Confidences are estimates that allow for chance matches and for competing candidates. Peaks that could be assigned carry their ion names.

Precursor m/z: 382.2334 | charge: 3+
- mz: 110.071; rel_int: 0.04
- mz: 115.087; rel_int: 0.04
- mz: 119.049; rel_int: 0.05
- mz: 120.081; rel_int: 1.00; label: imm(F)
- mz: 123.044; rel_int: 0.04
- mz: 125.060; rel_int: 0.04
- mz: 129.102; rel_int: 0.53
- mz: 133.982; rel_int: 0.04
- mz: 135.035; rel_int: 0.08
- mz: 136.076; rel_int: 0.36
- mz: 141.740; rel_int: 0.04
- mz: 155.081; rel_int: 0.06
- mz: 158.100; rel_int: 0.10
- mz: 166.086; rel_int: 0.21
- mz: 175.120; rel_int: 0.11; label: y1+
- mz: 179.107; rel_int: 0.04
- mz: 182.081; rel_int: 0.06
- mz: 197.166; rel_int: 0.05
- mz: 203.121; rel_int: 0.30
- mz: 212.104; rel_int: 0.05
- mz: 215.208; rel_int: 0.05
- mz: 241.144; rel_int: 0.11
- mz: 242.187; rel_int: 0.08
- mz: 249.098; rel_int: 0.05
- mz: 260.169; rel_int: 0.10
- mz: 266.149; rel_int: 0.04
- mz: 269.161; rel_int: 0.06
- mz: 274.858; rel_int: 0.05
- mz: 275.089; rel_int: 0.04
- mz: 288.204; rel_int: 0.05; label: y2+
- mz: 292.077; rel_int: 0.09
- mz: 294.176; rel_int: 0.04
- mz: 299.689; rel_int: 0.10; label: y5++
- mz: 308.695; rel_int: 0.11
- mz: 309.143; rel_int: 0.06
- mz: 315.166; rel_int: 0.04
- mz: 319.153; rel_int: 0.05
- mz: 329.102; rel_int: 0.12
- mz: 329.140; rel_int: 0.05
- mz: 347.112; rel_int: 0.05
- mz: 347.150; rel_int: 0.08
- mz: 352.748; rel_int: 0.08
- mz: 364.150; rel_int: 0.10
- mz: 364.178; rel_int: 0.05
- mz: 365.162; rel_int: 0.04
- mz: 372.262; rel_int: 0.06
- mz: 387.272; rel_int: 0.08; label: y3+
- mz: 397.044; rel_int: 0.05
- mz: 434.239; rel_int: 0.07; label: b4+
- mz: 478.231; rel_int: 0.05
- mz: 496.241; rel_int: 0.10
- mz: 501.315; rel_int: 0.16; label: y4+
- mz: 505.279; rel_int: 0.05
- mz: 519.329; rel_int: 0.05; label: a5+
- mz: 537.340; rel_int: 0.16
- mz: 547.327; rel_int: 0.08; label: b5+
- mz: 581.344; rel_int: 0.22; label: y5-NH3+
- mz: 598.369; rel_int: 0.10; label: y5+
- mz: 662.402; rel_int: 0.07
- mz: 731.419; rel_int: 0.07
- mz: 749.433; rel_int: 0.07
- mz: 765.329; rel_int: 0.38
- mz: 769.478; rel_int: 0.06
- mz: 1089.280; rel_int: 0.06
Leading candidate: FTKGIPNVLR
Confidence in the match: firm, 99%
Mods: none | Molecular formula: C53H89N15O13 | Monoisotopic mass: 1143.6764 Da | Backbone bonds with an ion: 6 of 9 | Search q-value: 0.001 | Precursor neutral mass: 1143.678 Da | Residues whose order the peaks leave open: F1-G4

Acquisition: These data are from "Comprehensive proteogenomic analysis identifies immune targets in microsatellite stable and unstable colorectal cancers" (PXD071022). Organism of origin: Homo sapiens. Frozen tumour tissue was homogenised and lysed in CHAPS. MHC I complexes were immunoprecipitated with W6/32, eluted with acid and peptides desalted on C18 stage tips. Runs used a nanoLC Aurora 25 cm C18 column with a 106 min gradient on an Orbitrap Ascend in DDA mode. Experimental condition: material: primary tumor tissue (colon); clinical group: colorectal adenocarcinoma; extract: HLA class I peptides (W6/32 immunoprecipitation). Protease digestion: not performed. Acquired on Orbitrap Ascend.